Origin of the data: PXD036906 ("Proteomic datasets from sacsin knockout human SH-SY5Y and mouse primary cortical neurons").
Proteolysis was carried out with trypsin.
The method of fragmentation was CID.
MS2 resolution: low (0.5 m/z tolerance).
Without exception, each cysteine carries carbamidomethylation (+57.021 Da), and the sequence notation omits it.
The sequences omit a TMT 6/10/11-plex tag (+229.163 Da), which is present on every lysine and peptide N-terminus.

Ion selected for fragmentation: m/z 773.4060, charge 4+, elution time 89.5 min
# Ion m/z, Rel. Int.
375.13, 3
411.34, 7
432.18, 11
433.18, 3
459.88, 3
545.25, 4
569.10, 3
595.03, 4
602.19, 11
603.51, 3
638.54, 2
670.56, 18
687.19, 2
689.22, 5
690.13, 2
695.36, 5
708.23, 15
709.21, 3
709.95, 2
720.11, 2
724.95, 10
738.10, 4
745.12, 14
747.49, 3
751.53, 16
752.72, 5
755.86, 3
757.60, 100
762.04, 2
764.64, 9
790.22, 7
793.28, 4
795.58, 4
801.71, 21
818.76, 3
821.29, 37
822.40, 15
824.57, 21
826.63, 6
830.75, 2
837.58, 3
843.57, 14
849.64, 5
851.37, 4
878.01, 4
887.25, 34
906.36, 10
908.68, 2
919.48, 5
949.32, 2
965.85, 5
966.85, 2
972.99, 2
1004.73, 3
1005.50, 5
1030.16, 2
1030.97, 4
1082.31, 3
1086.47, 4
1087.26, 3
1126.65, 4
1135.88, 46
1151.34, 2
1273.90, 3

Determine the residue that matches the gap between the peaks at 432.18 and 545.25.
Between the peaks lies a gap of 113.07, matching leucine or isoleucine (L/I), for which the residue mass is 113.08.

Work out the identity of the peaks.
y3 at 375.13, y4 at 432.18, y5 at 545.25, y6 at 602.19, y7 at 689.22, y8 at 790.22, y10 at 1082.31, y12++ at 801.71, y13++ at 851.37, y15++ at 965.85, y17+++ at 724.95, y18++ at 1135.88, y18+++ at 757.60, b4 at 708.23, b5 at 821.29, b11++ at 745.12, b14++ at 1086.47, y4 isotope at 433.18, y7 isotope at 690.13, b4 isotope at 709.21, b5 isotope at 822.40

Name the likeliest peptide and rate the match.
- SYDLLPIENDVYKYETSGIGEAR (99%)

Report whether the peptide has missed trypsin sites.
The number of missed sites is 1: after K13.

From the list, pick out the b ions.
b4, b5, b11 and b14.

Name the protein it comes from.
Syntaxin-binding protein 1 (Stxbp1, O08599), residues 253 to 275.